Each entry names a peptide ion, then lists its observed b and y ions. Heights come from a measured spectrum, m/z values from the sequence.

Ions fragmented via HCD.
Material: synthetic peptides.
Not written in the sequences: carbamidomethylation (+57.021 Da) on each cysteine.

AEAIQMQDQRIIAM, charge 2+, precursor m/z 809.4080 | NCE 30
(272.124, 100) = b3
(201.087, 49) = b2
(1105.549, 32) = y9
(586.280, 30) = b10++
(1233.608, 29) = y10
(974.509, 25) = y8
(385.208, 22) = b4
(731.423, 22) = y6
(846.450, 14) = y7
(221.095, 13) = y2
(150.058, 10) = y1
(1284.636, 10) = b11
(1171.552, 9) = b10
(513.267, 8) = b5
(603.365, 7) = y5
(642.822, 6) = b11++
(772.366, 6) = b7
(644.307, 5) = b6
(334.180, 4) = y3
(1346.692, 4) = y11
(1397.721, 4) = b12
(1417.729, 3) = y12

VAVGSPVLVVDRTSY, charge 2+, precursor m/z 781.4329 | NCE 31
(1148.631, 100) = y10
(171.113, 47) = b2
(1292.684, 46) = y12
(952.510, 41) = y8
(740.357, 40) = y6
(839.426, 37) = y7
(574.819, 20) = y10++
(526.262, 16) = y4
(641.289, 16) = y5
(1235.663, 14) = y11
(1051.578, 10) = y9
(414.235, 9) = b5
(1391.753, 9) = y13
(270.181, 8) = b3
(327.203, 5) = b4
(511.287, 5) = b6
(610.356, 3) = b7
(723.440, 3) = b8
(182.081, 2) = y1
(269.113, 2) = y2
(618.335, 2) = y11++
(696.380, 2) = y13++
(822.508, 2) = b9
(1462.790, 2) = y14

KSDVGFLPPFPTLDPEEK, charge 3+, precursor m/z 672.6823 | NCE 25
(464.735, 100) = y8++
(747.404, 84) = b7
(928.462, 81) = y8
(635.322, 73) = y11++
(422.732, 47) = b8++
(1088.578, 47) = b10
(471.258, 26) = b9++
(502.251, 22) = y4
(1172.583, 15) = y10
(634.320, 11) = b6
(544.792, 10) = b10++
(730.362, 10) = y6
(831.409, 10) = y7
(1075.531, 8) = y9
(374.205, 6) = b7++
(617.278, 6) = y5
(844.456, 5) = b8
(276.155, 4) = y2
(1269.636, 3) = y11
(593.319, 2) = b11++
(643.843, 2) = b12++
(691.864, 2) = y12++

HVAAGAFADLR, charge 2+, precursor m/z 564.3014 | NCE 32
(891.468, 100) = y9
(288.203, 58) = y2
(237.135, 54) = b2
(990.537, 21) = y10
(820.431, 17) = y8
(749.394, 11) = y7
(840.400, 8) = b9
(308.172, 7) = b3
(175.119, 6) = y1
(379.209, 5) = b4
(507.267, 3) = b6
(621.336, 3) = y5
(654.336, 2) = b7
(692.373, 2) = y6
(403.230, 1) = y3
(436.230, 1) = b5

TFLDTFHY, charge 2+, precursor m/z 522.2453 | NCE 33
(795.367, 100) = y6
(319.140, 88) = y2
(682.283, 54) = y5
(249.123, 53) = b2
(567.256, 25) = y4
(182.081, 19) = y1
(466.208, 13) = y3
(942.436, 8) = y7
(362.207, 2) = b3